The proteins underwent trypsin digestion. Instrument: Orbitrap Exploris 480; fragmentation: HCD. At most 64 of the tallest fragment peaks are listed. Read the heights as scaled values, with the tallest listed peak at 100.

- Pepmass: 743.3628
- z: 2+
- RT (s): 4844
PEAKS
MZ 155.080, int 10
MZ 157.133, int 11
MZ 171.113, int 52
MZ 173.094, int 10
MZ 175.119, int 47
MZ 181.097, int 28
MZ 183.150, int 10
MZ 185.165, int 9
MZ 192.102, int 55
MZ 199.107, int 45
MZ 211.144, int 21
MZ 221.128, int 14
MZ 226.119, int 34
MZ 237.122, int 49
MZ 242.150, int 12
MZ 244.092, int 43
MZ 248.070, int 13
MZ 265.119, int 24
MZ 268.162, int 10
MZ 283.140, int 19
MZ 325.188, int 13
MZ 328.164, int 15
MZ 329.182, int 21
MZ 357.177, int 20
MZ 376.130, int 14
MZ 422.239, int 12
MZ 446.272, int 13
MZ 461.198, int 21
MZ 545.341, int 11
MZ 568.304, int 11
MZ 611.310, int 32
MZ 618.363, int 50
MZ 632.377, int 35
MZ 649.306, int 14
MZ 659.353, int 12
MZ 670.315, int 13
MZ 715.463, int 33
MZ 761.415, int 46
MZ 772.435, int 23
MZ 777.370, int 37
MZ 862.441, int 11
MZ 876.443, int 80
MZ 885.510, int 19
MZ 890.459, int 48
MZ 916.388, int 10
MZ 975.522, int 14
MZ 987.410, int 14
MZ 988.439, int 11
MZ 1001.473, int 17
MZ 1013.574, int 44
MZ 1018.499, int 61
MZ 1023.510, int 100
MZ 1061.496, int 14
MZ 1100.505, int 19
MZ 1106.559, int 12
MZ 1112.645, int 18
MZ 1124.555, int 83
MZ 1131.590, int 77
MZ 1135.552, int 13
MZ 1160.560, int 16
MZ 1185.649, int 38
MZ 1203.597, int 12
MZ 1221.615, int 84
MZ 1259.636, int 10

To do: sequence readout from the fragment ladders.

Precursor (2+) at m/z 743.3628: neutral mass 1484.711 Da.

y ions read from the C-terminal end; the starting point is water plus a proton (19.018):
y1 175.119: +156.101 = R
y? 446.272: +271.153 = a gap of unknown composition
y? 545.341: +99.069 = V
y? 632.377: +87.036 = S
y? 761.415: +129.038 = E
y? 876.443: +115.028 = D
y? 1023.510: +147.067 = F
y? 1124.555: +101.045 = T
y? 1221.615: +97.060 = P
The gap from the last y ion to the whole peptide (MH+) is 264.10, which corresponds to a gap, perhaps T + Y

Sequence with mass gaps: <264.10>PTFDESV<271.153>R.

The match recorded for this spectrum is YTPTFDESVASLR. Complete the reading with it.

264.10: YT, 264.111 by calculation
271.153: ASL, 271.153 by calculation
The whole peptide comes to 1484.715 Da, against 1484.711 measured.

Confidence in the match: almost certain, 99%
Interpreted peaks: y1+ +R = 175.119; y4+ +ASL = 446.272; y5+ +V = 545.341; y6+ +S = 632.377; y7+ +E = 761.415; y8+ +D = 876.443; y9+ +F = 1023.510; y10+ +T = 1124.555; y11+ +P = 1221.615; y11++ = 611.310; b2+ +YT = 265.119; y10-H2O+ = 1106.559; y11-H2O+ = 1203.597; a2+ = 237.122